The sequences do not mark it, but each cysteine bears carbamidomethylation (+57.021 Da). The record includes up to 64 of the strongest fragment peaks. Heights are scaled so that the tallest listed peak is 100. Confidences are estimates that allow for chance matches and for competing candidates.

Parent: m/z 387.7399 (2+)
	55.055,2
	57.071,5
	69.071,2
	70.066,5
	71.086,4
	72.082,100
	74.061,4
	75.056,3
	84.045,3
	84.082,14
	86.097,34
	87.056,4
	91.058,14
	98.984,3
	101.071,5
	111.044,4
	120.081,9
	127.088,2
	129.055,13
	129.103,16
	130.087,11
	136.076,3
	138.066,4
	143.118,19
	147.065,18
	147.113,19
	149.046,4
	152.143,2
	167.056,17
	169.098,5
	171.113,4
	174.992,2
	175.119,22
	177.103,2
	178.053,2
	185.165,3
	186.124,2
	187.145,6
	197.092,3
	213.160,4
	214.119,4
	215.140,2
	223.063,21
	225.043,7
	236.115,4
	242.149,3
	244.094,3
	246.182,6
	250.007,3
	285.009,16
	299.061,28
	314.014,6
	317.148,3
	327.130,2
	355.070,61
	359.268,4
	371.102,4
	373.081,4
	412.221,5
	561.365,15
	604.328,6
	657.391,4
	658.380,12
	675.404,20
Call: VNTTLVK - 0.98
Modified residues: none
Chemical formula: C34H63N9O11
Monoisotopic mass: 773.4647 Da
Precursor error: +0.7 ppm
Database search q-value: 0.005
Precursor neutral mass: 773.465 Da
Annotation: 147.113 is y1, 246.182 is y2, 359.268 is y3, 561.365 is y5, 675.404 is y6, 214.119 is b2, 129.103 is y1-H2O, 130.087 is y1-NH3, 657.391 is y6-H2O, 658.380 is y6-NH3, 197.092 is b2-NH3, 186.124 is a2, 317.148 is NTT internal, 72.082 is immonium V, 74.061 is immonium T, 84.082 is immonium K-NH3, 86.097 is immonium L/I, 87.056 is immonium N

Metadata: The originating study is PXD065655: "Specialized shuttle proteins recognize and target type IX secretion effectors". Sampled organism(s): Flavobacterium johnsoniae. Cleavage enzyme: trypsin. The measurements were made on Q Exactive Plus. Charge deconvolution was applied to those fragments whose charge was readable.